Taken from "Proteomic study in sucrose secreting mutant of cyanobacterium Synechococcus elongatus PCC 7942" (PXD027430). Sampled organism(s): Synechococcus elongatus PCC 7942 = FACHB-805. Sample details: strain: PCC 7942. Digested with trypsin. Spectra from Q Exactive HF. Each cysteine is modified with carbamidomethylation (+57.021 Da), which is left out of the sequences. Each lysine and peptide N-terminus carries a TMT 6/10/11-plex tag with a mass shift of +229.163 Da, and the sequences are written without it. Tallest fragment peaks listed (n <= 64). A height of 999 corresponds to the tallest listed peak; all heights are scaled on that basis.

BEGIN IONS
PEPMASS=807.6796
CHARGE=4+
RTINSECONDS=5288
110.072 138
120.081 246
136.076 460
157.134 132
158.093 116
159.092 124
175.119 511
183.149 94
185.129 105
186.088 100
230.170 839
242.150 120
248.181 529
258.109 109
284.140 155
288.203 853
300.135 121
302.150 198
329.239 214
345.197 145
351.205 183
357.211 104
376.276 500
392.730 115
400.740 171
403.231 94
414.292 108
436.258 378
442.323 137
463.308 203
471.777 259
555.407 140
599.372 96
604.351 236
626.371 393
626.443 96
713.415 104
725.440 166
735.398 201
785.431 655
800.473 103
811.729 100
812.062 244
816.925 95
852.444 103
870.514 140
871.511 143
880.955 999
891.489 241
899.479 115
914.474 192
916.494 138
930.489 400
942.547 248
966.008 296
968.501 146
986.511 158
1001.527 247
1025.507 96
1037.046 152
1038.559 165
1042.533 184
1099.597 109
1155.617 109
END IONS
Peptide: VILAEDSGDRPSYAGVAAALQEPWVDLR
Probability: 99%
Elemental formula: C141[13C]4H228N37[15N]O45 | Monoisotopic mass: 3226.6825 Da | Precursor error: +2.1 ppm | Share of listed intensity explained: 55% | Backbone bonds with an ion: 19 of 27 | Organism: Synechococcus elongatus | Neutral mass: 3226.689 Da
Fragment assignments:
| m/z | ion |
|---|---|
| 175.12 | y1 |
| 288.20 | y2 |
| 403.23 | y3 |
| 785.43 | y6 |
| 914.47 | y7 |
| 1042.53 | y8 |
| 1155.62 | y9 |
| 329.24 | b1 |
| 442.32 | b2 |
| 555.41 | b3 |
| 626.44 | b4 |
| 870.51 | b6 |
| 735.40 | b12++ |
| 816.93 | b13++ |
| 852.44 | b14++ |
| 880.96 | b15++ |
| 930.49 | b16++ |
| 966.01 | b17++ |
| 1001.53 | b18++ |
| 1037.05 | b19++ |
| 158.09 | y1-NH3 |
| 1025.51 | y8-NH3 |
| 157.13 | internal LA-CO |
| 185.13 | internal LA |
| 242.15 | internal LQ |
| 258.11 | internal QE |
| 284.14 | internal PW |
| 136.08 | imm. Y |
| 159.09 | imm. W |
| 230.17 | intact tag |
Likely interfering peptide: TTTAPVAALAEQFGVSVSTVSR (3+), giving b4 604.35, b6 800.47, b7 871.51, y9 891.49, b8 942.55, y10 1038.56